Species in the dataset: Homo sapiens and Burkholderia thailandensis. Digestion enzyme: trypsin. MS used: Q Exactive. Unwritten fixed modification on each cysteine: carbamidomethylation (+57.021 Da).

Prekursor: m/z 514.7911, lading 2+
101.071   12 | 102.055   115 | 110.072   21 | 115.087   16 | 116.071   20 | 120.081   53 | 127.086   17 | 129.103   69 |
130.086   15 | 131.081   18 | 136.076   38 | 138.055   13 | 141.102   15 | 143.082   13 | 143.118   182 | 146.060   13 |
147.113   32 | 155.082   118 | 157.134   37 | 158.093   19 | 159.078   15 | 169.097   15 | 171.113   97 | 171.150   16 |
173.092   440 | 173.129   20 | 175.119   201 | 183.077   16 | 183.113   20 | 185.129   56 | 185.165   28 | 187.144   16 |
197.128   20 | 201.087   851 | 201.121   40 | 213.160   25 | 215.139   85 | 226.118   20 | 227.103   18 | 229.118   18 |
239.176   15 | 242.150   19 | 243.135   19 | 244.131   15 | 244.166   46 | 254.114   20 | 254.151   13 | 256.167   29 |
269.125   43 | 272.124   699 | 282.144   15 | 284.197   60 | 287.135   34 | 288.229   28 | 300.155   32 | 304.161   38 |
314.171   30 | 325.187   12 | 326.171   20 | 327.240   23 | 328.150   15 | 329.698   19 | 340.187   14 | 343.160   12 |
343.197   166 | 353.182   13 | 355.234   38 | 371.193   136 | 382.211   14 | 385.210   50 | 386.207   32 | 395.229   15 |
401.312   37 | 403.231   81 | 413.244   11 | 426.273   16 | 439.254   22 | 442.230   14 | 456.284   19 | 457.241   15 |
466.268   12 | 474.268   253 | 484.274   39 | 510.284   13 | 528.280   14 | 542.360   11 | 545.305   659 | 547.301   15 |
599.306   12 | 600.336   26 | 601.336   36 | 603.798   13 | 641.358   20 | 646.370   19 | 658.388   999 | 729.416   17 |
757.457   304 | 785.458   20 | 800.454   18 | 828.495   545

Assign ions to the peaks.
175.12: y1 +R
304.16: y2 +E
403.23: y3 +V
474.27: y4 +A
545.31: y5 +A
658.39: y6 +L
329.70: y6²⁺
757.46: y7 +V
828.50: y8 +A
201.09: b2 +AE
272.12: b3 +A
371.19: b4 +V
484.27: b5 +L
158.09: y1-NH3
287.14: y2-NH3
386.21: y3-NH3
457.24: y4-NH3
528.28: y5-NH3
641.36: y6-NH3
183.08: b2-H2O
254.11: b3-H2O
353.18: b4-H2O
466.27: b5-H2O
173.09: a2
244.13: a3
343.20: a4
456.28: a5
115.09: int(AA-CO)
143.08: int(AA)
143.12: int(AV-CO)
157.13: int(LA-CO)
171.11: int(AV)
185.13: int(LA)
185.17: int(VL-CO)
213.16: int(VL)
229.12: int(VE)
242.15: int(AAV)
256.17: int(LAA)
282.14: int(EAV-H2O)
284.20: int(AVL)
300.16: int(EAV)
355.23: int(AVLA)
102.06: Imm-E

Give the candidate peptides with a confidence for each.
AEAVLAAVER - 99%

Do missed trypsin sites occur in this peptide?
Zero.